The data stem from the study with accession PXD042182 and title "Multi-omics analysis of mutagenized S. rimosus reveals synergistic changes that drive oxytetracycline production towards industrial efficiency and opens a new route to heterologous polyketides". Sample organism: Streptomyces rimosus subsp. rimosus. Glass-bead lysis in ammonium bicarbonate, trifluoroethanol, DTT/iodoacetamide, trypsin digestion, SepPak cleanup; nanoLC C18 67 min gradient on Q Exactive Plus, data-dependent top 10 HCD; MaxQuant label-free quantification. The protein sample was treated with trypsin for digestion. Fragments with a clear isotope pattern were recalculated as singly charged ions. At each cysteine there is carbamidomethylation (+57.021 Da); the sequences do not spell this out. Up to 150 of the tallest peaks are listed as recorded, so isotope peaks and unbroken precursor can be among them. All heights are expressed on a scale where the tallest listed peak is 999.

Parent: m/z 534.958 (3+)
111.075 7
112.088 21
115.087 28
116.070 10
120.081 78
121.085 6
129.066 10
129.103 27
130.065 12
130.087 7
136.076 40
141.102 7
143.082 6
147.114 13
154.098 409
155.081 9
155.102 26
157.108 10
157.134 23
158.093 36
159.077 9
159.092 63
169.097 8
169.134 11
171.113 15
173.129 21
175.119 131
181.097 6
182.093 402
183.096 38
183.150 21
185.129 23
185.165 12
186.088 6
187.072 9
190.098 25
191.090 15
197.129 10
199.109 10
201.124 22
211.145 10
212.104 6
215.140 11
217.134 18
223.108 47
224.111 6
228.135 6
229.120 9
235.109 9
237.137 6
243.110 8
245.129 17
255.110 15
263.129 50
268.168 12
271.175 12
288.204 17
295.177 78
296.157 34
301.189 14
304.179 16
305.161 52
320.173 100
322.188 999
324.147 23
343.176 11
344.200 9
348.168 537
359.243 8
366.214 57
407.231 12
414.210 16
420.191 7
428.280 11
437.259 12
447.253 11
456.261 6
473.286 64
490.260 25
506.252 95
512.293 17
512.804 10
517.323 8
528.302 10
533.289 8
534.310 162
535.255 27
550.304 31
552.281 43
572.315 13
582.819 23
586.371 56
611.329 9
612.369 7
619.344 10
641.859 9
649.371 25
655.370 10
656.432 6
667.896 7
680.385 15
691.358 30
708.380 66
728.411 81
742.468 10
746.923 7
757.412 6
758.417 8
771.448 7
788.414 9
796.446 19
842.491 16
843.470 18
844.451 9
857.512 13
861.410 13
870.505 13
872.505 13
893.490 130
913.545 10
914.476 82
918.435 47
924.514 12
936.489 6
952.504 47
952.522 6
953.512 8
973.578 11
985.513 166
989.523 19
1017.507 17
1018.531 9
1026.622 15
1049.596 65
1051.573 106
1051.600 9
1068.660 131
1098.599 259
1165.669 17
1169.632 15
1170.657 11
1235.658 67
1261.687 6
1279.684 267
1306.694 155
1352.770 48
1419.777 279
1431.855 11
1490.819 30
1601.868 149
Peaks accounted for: 112.088 (immonium R-NH3), 136.076 (immonium Y), 157.108 (y1-H2O), 158.093 (y1-NH3), 175.119 (y1), 223.108 (a2), 224.111 (a2 isotope), 271.175 (y2-NH3), 288.204 (y2), 359.243 (y3), 456.261 (y4-NH3), 473.286 (y4), 586.371 (y5), 612.369 (y11++), 758.417 (y13++), 861.410 (b7), 918.435 (b8), 1017.507 (b9), 1352.770 (y12)
Proposed sequence: SYERPLDGVINALR
P(correct): 90%
Chemical formula: C70H115N21O22
Calculated mass: 1601.8526 Da
Explained intensity: 8%
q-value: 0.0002
From protein: 3-phosphoshikimate 1-carboxyvinyltransferase (aroA1, A0ABY3Z0P3)
Precursor neutral mass: 1601.852 Da
Order taken from the database: R4-D7